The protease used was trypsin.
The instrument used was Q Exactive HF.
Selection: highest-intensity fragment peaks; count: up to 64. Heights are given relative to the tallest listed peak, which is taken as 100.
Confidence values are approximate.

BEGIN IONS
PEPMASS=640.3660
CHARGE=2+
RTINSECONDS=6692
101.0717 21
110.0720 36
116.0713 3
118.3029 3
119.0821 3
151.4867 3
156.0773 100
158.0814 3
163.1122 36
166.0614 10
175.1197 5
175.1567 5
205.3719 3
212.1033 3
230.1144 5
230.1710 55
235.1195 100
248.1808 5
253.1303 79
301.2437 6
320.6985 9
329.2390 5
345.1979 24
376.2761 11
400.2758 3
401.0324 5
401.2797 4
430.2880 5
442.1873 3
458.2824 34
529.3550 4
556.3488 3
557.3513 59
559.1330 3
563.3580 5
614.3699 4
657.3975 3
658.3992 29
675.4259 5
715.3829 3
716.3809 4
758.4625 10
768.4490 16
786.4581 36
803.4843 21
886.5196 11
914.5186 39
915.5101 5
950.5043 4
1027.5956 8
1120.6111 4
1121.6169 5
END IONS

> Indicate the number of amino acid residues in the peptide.
It has 9 residues.

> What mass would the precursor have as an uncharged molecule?
1278.717 Da. Working: subtract the proton mass 1.00728 from the m/z, then multiply by 2.

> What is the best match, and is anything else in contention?
[TMT6plex]-DLVTQQLPH
ID confidence: very high
Other candidates: none

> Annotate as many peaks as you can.
immonium Q = 101.07, immonium H = 110.07, y_1 = 156.08, int TQ-H2O = 212.10, int TQ = 230.11, intact tag = 230.17, y_2-H2O = 235.12, y_2 = 253.13, b_1 = 345.20, a_2 = 430.29, b_2 = 458.28, a_3 = 529.36, b_3 = 557.35, b_4 = 658.40, a_5 = 758.46, b_5-H2O = 768.45, b_5 = 786.46, a_6 = 886.52, b_6 = 914.52, b_7 = 1027.60